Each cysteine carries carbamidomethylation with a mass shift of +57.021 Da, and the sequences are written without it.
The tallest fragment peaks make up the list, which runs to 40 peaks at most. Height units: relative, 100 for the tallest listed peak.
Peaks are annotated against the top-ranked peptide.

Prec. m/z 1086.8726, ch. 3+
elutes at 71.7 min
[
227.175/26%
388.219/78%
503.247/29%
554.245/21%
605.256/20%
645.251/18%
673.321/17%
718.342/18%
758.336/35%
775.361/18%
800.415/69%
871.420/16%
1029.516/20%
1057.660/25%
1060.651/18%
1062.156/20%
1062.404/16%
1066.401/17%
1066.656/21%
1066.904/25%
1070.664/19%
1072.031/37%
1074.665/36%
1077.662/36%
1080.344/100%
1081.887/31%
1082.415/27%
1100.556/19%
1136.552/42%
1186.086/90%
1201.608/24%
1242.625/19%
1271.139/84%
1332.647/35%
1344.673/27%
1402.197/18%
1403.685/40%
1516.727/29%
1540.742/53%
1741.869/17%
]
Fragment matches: 388.219 (y4+), 503.247 (y5+), 800.415 (y8+), 1029.516 (y10+), 1100.556 (y11+), 1201.608 (y12+), 1332.647 (y13+), 1403.685 (y14+), 1540.742 (y15+), 1072.031 (y21++), 1136.552 (y22++), 1186.086 (y23++), 1242.625 (y24++), 1271.139 (y25++), 1344.673 (y26++), 1516.727 (y29++), 227.175 (b2+), 718.342 (b6+), 775.361 (b7+), 554.245 (b5-NH3+), 758.336 (b7-NH3+), 871.420 (b8-NH3+)
Top hit: ILDDNFGIVEGLMTTVHAMTATQPTVDGPSK (prob. 0.99)
Elemental formula: C141H228N36O48S2; Calculated mass: 3257.5948 Da; Mass error: +0.4 ppm; Intensity explained: 63%; Bond coverage: 16 of 30; Protein: Glyceraldehyde-3-phosphate dehydrogenase 1 (gap1, P49433); Location: 164-194

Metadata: The sample was taken from Synechocystis sp. PCC 6803 substr. GT-I. Bead-beating lysis in 8 M urea/TEAB, DTT/CAA reduction-alkylation, Lys-C then trypsin digestion, C18 Sep-Pak cleanup; nanoLC on 50 cm C18 column, 90 min gradient, Q Exactive HF data-dependent Top 8 acquisition. Experimental condition: strain: PCC 6803 substrain GT-I; material: cells; medium: BG-11; setting: turbidostat photobioreactor, artificial day-night light regime, 7% CO2. Digestion was done with trypsin. Instrument used: Q Exactive HF. Fragmentation used: HCD.